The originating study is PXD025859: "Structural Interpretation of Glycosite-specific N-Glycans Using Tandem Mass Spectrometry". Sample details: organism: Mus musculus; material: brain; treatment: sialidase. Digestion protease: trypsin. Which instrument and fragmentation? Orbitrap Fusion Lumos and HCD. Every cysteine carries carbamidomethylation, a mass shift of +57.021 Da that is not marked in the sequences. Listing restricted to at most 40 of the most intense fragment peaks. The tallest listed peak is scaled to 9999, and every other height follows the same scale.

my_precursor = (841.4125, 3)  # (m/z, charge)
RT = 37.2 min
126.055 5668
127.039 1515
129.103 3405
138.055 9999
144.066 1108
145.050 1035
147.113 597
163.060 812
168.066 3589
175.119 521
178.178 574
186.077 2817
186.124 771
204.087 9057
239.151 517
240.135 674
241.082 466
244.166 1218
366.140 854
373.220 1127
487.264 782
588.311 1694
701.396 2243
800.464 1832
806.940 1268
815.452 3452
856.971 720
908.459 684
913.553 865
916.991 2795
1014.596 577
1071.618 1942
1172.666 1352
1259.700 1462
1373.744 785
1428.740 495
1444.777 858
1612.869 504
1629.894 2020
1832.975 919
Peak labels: y1 +R at 175.119, y3 +PT at 373.220, y4 +N at 487.264, y5 +T at 588.311, y6 +I at 701.396, y7 +V at 800.464, y8 +L at 913.553, y9 +T at 1014.596, y10 +G at 1071.618, y11 +T at 1172.666, y12 +S at 1259.700, y13 +N at 1373.744, y14 +A at 1444.777, b2 +GK at 186.124, b3-H2O at 239.151, b3-NH3 at 240.135, ox HexNAc fragment at 138.055, ox HexNAc fragment at 144.066, ox HexNAc-2H2O at 168.066, ox HexNAc-H2O at 186.077, ox HexNAc at 204.087, ox HexHexNAc at 366.140, Y0²⁺ at 815.452, Y1²⁺ at 916.991, Y0 at 1629.894, Y1 at 1832.975
Interpretation: GKAN(+892.32)STGTLVITNPTR
Confidence: 90%
Could also be: none in contention
PTMs: an N-glycan of composition HexNAc2Hex3 on N4; Elemental formula: C102H176N24O49; Calculated monoisotopic mass: 2521.2018 Da; Precursor error: +5.5 ppm; Bond coverage: 13 of 15; Organism: Mus musculus; Observed mass: 2521.216 Da; Order not shown by the fragments: G1-K2, P14-T15